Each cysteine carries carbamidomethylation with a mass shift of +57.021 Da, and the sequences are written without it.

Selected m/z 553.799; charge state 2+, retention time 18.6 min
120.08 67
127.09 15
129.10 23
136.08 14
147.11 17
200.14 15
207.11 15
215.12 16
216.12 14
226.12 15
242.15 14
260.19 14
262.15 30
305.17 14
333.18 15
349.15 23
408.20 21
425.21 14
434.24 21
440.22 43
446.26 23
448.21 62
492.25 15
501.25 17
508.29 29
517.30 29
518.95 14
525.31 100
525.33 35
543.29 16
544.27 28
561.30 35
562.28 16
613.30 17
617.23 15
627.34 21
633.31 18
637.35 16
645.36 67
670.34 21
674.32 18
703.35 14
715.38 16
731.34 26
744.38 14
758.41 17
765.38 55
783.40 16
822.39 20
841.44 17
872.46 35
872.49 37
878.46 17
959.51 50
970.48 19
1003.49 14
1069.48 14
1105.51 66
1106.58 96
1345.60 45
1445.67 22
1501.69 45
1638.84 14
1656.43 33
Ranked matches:
  FSNIQAALDK, probability 90%
Modifications: none | Intensity explained: 16% | Bond coverage: 5 of 9 | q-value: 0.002 | Precursor neutral mass: 1105.583 Da | Residues the ladder does not order: F1-S2, N3-I4, A7-D9
Ions assigned:
- 645.36: y6
- 120.08: immonium F
- 872.49: y8
- 517.30: y5
- 129.10: y1-18
- 446.26: y4
- 147.11: y1
- 207.11: a2

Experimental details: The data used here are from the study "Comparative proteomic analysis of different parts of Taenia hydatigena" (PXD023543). Sample species: Taenia hydatigena. The enzyme used for digestion was trypsin. Spectra from TripleTOF 5600.